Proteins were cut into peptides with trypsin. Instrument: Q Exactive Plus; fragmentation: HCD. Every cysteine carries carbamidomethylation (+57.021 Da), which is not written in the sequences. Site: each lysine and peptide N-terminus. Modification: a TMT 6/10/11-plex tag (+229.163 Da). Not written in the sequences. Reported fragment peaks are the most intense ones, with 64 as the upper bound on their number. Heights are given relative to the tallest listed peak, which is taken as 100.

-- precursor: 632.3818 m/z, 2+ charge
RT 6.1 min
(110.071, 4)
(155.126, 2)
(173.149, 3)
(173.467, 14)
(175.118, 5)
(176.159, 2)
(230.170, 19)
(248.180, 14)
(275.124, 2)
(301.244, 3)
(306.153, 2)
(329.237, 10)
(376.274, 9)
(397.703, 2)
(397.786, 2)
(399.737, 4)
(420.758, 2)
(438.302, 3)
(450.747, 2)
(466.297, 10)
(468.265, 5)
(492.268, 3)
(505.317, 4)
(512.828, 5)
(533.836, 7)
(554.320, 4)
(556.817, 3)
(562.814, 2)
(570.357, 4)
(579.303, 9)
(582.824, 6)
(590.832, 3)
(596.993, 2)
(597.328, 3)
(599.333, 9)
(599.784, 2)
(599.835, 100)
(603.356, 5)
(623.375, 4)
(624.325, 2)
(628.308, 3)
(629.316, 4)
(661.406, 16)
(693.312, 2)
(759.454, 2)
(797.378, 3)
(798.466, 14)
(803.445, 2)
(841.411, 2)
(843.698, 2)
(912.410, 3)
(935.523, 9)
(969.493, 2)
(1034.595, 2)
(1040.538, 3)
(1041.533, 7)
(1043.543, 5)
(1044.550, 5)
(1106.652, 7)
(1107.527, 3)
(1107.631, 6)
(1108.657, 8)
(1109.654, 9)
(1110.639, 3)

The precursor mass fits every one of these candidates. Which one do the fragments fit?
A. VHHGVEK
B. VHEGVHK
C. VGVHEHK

Candidate A, VHHGVEK.

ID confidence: fairly high, 95%
Peaks accounted for: cleaved tag 230.170, y(4) 661.406, y(5) 798.466, b(2) 466.297, b(1) 329.237, y(1) 376.274, y(6) 935.523, y(6)^2 468.265, b(3) 603.356, y(5)^2 399.737, H immonium 110.071, parent-H2O^2 623.375, y(2) 505.317, a(1) 301.244, a(2) 438.302